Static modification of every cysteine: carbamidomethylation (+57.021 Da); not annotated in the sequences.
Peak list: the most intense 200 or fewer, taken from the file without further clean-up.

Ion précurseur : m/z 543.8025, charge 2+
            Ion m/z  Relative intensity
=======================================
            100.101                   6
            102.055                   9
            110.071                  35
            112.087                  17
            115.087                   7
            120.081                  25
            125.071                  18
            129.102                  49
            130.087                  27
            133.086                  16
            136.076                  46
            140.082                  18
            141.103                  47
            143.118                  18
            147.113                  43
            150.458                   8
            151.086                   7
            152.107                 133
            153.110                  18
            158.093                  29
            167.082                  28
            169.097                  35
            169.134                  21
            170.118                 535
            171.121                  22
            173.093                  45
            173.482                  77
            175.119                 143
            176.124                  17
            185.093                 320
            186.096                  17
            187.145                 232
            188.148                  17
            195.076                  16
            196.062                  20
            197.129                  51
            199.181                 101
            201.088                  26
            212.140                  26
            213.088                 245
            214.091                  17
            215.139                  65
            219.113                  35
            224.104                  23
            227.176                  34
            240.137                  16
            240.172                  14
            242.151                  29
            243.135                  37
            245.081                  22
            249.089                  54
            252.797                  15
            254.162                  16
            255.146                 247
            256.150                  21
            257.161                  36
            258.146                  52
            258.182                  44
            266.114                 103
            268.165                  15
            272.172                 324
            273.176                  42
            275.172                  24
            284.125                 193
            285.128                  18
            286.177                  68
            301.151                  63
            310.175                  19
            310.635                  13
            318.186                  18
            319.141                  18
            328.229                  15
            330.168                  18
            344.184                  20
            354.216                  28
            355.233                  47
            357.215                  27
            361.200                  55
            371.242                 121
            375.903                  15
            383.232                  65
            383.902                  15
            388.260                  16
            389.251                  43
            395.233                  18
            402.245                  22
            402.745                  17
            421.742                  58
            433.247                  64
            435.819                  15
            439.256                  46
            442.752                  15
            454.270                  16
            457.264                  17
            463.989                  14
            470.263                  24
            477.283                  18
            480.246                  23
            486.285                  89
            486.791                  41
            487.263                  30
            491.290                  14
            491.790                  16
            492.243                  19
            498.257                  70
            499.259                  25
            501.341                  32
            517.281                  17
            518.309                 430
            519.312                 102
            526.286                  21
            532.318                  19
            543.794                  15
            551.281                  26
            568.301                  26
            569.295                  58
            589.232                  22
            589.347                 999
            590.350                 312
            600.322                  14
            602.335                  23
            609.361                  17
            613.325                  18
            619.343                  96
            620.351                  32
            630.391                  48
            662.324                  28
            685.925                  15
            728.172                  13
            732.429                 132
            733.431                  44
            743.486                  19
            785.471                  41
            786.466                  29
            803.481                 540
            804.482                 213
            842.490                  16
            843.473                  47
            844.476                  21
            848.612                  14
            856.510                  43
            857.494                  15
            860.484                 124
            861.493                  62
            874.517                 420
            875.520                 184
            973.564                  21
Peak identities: 175.119 y1 +R, 272.172 y2 +P, 371.242 y3 +V, 518.309 y4 +F, 589.347 y5 +A, 803.481 y6 +K[hydroxyisobutyryl], 402.245 y6++, 874.517 y7 +A, 486.285 y8++ +P, 213.088 b2 +DP, 284.125 b3 +A, 498.257 b4 +K[hydroxyisobutyryl], 569.295 b5 +A, 158.093 y1-NH3, 254.162 y2-H2O, 255.146 y2-NH3, 354.216 y3-NH3, 857.494 y7-NH3, 195.076 b2-H2O, 266.114 b3-H2O, 480.246 b4-H2O, 551.281 b5-H2O, 185.093 a2, 470.263 a4, 141.103 int. PA-CO, 169.097 int. PA, 169.134 int. VP-CO, 197.129 int. VP, 219.113 int. AF, 258.182 int. AK[hydroxyisobutyryl]-CO, 286.177 int. AK[hydroxyisobutyryl], 357.215 int. AK[hydroxyisobutyryl]A, 383.232 int. PAK[hydroxyisobutyryl], 433.247 int. K[hydroxyisobutyryl]AF, 454.270 int. PAK[hydroxyisobutyryl]A, 532.318 int. K[hydroxyisobutyryl]AFV, 112.087 R-NH3 immonium, 120.081 F immonium, 176.124 y1 isotope, 186.096 a2 isotope, 214.091 b2 isotope, 256.150 y2-NH3 isotope, 273.176 y2 isotope, 285.128 b3 isotope, 402.745 y6++ isotope, 486.791 y8++ isotope, 499.259 b4 isotope, 519.312 y4 isotope, 590.350 y5 isotope, 804.482 y6 isotope, 875.520 y7 isotope
Best match: DPAK[hydroxyisobutyryl]AFVPR (probable)
Elemental formula: C50H79N13O14
Theoretical neutral mass: 1085.5869 Da
Precursor mass error: +3.2 ppm
Intensity explained: 62%
Backbone bonds with an ion: 8 of 8
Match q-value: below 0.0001
Protein: Glycogen phosphorylase, brain form (Pygb, Q8CI94)
Position in protein: 594-602
Order not shown by the fragments: none

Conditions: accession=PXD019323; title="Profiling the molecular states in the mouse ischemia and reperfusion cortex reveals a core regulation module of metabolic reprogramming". The sample analysed here came from Mus musculus. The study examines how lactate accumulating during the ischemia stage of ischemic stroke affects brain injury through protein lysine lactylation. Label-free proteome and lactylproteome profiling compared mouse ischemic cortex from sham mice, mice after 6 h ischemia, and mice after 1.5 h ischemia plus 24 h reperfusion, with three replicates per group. Enzyme used for proteolysis: trypsin. Fragment spectra were generated by HCD and measured on Q Exactive Plus.